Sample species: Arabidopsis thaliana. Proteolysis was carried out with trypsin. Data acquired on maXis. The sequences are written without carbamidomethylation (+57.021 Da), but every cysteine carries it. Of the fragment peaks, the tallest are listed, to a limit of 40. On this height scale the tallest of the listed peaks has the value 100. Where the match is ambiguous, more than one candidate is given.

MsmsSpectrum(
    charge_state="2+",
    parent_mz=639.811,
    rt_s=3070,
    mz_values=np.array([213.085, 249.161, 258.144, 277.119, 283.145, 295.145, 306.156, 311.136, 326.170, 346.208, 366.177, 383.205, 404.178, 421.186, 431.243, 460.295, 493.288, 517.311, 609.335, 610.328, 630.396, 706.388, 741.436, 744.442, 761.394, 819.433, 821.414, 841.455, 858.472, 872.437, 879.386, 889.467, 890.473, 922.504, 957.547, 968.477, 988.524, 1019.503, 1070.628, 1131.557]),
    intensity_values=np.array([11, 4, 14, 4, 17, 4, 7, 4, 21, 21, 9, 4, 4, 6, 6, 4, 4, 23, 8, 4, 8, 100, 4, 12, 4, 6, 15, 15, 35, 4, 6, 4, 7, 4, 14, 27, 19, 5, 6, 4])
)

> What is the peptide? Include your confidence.
FYFDPYVATR - high

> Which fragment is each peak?
  283.145 a2
  311.136 b2
  609.335 y5
  706.388 y6
  821.414 y7
  968.477 y8
  1131.557 y9

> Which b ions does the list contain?
b2.